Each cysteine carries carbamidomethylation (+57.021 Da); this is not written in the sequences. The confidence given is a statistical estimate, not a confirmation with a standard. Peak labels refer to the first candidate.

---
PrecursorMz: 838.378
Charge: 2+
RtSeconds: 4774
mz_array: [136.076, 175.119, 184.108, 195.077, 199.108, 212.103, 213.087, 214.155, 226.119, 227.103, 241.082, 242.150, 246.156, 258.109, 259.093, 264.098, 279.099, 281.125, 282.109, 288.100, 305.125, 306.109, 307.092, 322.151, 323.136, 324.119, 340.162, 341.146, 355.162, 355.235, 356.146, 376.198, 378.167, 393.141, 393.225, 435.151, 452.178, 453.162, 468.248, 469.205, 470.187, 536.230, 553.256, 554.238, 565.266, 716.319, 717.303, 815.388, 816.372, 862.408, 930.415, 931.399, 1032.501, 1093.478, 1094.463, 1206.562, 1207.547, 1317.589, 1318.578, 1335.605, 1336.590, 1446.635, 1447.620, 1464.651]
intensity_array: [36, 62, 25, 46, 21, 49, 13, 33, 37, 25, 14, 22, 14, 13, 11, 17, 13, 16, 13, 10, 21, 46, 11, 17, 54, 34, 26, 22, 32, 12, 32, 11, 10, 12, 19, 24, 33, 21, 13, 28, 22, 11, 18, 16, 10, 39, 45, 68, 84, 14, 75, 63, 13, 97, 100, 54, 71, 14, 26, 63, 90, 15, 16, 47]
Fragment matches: 1093.478: y(8) | 930.415: y(7) | 815.388: y(6) | 1335.605: y(10) | 175.119: y(1) | 1206.562: y(9) | 323.136: b(3)-H2O | 212.103: b(2) | 1464.651: y(11) | 195.077: b(2)-NH3 | 716.319: y(5) | 136.076: immonium Y | 324.119: b(3)-NH3 | 452.178: b(4)-H2O | 356.146: internal-PQ(deam)E | 1318.578: y(10)-NH3 | 184.108: a(2) | 227.103: internal-PQ(deam) | 470.187: b(4) | 341.146: b(3) | 453.162: b(4)-NH3 | 199.108: internal-PQ(deam)-CO | 393.225: y(3) | 553.256: y(4) | 1447.620: y(11)-NH3 | 1446.635: y(11)-H2O | 246.156: y(2) | 1317.589: y(10)-H2O | 241.082: internal-Q(deam)E-H2O | 279.099: internal-YD | 376.198: y(3)-NH3 | 259.093: internal-Q(deam)E | 536.230: y(4)-NH3 | 378.167: internal-YDV | 565.266: b(5)-H2O
Sequence: NPQ(deam)ELYDVYCFAR
ID confidence: secure, 99%
Lower-ranked matches: none close
Mods: deamidation on Q3 | Organism: Homo sapiens | Residues the ladder does not order: N1-P2

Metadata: The specimen is from Homo sapiens. Sample details: clinical group: histologically normal; time: fetal; material: brain; extract: basic reversed-phase peptide fractionation; method: basic reversed-phase fractionation, LTQ Orbitrap Elite; fraction: 09. The sample was digested using trypsin. The peptide ions were fragmented by HCD.